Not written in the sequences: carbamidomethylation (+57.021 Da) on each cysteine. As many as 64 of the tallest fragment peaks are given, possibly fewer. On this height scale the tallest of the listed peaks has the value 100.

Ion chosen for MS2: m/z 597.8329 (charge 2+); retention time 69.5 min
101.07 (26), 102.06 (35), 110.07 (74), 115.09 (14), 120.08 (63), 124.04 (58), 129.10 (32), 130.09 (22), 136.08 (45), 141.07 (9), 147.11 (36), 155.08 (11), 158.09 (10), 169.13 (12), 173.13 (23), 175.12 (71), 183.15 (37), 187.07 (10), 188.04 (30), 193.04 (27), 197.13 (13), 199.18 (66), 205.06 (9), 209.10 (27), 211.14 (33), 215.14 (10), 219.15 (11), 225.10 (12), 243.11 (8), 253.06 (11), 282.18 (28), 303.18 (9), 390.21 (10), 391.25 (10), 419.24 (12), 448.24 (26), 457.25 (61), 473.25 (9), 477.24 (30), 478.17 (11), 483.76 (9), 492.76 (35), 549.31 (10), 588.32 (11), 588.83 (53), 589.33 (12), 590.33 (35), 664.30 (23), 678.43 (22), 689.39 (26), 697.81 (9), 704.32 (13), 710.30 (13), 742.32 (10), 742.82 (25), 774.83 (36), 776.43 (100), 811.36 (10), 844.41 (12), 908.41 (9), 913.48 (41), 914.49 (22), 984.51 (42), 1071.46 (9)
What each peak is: 175.12 is y1, 303.18 is y3, 390.21 is y4, 477.24 is y5, 590.33 is y6, 689.39 is y7, 776.43 is y8, 913.48 is y9, 457.25 is y9^2+, 984.51 is y10, 492.76 is y10^2+, 549.31 is y11^2+, 211.14 is b2, 282.18 is b3, 419.24 is b4, 158.09 is y1-NH3, 448.24 is y9-H2O^2+, 483.76 is y10-H2O^2+, 183.15 is a2, 391.25 is a4, 588.83 is p-H2O^2+, 209.10 is internal AH, 225.10 is internal HS, 110.07 is imm. H
Call: PLAHSVLSSGAR
Confidence: 99%
Mods: none | Formula: C51H87N17O16 | Theoretical neutral mass: 1193.6517 Da | Explained intensity: 49% | Bonds covered: 10 of 11 | Protein match: Long-chain fatty acid transport protein 5 (SLC27A5, Q9Y2P5) | Organism: Homo sapiens | Observed mass: 1193.651 Da | Order taken from the database: G10-A11

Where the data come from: Material from Homo sapiens was analysed. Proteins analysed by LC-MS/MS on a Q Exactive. The sample: method: Q Exactive, LC-MS/MS. Fragmentation technique: HCD.